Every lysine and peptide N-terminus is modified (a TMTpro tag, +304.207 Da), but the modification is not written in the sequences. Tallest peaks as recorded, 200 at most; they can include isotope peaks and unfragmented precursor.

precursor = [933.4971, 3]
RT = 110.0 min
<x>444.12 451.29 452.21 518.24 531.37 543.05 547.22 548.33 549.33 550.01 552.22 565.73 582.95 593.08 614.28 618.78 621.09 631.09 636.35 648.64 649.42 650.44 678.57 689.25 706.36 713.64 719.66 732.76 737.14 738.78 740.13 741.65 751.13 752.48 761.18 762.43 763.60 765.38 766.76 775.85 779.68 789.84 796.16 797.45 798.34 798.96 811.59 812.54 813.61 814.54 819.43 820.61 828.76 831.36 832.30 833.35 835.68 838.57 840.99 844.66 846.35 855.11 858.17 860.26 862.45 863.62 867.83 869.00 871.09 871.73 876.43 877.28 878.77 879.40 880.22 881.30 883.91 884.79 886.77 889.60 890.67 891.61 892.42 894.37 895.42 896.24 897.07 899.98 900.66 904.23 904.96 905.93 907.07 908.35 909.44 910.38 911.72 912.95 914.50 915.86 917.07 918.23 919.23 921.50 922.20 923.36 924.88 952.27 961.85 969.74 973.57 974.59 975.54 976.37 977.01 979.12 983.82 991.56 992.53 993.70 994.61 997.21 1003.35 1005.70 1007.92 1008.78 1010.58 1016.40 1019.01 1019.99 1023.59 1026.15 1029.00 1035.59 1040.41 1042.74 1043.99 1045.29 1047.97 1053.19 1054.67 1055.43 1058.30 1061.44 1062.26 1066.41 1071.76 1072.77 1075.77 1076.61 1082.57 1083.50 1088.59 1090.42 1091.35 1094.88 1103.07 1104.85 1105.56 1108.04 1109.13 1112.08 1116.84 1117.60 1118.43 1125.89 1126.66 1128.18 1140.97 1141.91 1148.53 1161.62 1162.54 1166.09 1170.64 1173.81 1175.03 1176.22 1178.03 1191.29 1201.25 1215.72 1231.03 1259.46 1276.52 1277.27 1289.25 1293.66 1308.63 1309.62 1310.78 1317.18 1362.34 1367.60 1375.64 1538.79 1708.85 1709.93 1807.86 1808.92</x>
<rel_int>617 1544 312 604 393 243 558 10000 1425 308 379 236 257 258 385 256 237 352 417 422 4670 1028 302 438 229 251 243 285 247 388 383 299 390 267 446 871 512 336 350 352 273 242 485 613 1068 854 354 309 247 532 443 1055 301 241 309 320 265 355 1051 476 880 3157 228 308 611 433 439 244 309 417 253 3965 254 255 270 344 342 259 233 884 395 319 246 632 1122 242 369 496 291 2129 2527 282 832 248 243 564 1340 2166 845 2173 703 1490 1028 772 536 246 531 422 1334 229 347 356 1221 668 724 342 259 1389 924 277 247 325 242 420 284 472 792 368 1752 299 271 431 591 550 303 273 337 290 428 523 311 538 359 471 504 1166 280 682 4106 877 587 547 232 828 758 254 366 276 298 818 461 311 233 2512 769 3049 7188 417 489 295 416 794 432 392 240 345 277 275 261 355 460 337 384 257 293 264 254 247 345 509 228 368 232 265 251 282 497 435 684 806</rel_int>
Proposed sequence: LIDSLEWM[Oxidation]DDGLVNDITPK (99%)
Calculated mass: 2797.4705 Da
Error: -0.4 ppm
Share of listed intensity explained: 37%
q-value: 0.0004
From protein: Fatty acyl-CoA reductase 1 (Far1, Q922J9)
Position in protein: 177-195
Taxon: Mus musculus
Neutral mass: 2797.469 Da
What each peak is:
- 451.29: y(1)
- 452.21: y(1) 13C
- 548.33: y(2)
- 549.33: y(2) 13C
- 649.42: y(3)
- 650.44: y(3) 13C
- 762.43: y(4)
- 763.60: y(4) 13C
- 798.34: b(11)++
- 855.11: b(12)++
- 895.42: b(13)-H2O++
- 904.96: b(13)++
- 912.95: y(13)++
- 961.85: b(14)++
- 975.54: b(6)
- 976.37: b(6) 13C
- 991.56: y(6)
- 992.53: y(6) 13C
- 1019.01: b(15)++
- 1066.41: b(16)-H2O++
- 1075.77: b(16)++
- 1125.89: b(17)++
- 1161.62: b(7)
- 1162.54: b(7) 13C
- 1308.63: b(8)
- 1538.79: b(10)
- 1708.85: b(12)
- 1709.93: b(12) 13C
- 1807.86: b(13)
- 1808.92: b(13) 13C

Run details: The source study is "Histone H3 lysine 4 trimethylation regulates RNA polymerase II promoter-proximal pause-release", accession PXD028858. The sample analysed here came from Mus musculus. Sample conditions: strain: E14 embryonic stem cells, DPY30-mAID; material: cells; extract: immunoprecipitate; mixed conditions: vehicle (DMSO) 0 h and auxin 8 h; anti-RNA polymerase II and IgG control pull-downs. The proteins underwent trypsin digestion. Instrument = Orbitrap Fusion Lumos; fragmentation = CID. Low-resolution MS/MS; allow 0.5 m/z on fragment masses.